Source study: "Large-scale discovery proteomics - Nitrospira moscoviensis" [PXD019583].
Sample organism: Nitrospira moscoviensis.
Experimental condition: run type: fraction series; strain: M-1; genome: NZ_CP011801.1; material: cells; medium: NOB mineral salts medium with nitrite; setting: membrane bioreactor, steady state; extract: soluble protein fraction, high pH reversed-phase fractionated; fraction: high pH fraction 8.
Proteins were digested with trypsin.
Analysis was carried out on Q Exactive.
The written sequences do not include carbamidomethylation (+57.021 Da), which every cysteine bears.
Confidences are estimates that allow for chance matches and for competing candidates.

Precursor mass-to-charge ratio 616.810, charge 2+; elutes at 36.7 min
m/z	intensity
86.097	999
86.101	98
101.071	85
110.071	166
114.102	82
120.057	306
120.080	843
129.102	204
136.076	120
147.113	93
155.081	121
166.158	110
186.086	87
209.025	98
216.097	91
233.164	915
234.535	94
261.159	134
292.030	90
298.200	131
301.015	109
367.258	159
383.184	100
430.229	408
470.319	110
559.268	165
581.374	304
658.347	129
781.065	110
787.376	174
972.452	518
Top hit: FIGQEVEGPEK
Estimated probability: 0.99
Chemical formula: C55H85N13O19; Theoretical neutral mass: 1231.6085 Da; Taxon: Nitrospira moscoviensis; Stretches of unproven order: F1-I2, G3-Q4, G8-E10
Peak annotations: 86.097 imm(L/I), 233.164 a2, 120.080 imm(F), 972.452 y9, 430.229 y4, 129.102 y1-H2O, 787.376 y7, 559.268 y5, 261.159 b2, 658.347 y6, 155.081 internal GP, 147.113 y1, 186.086 internal GQ, 101.071 imm(Q)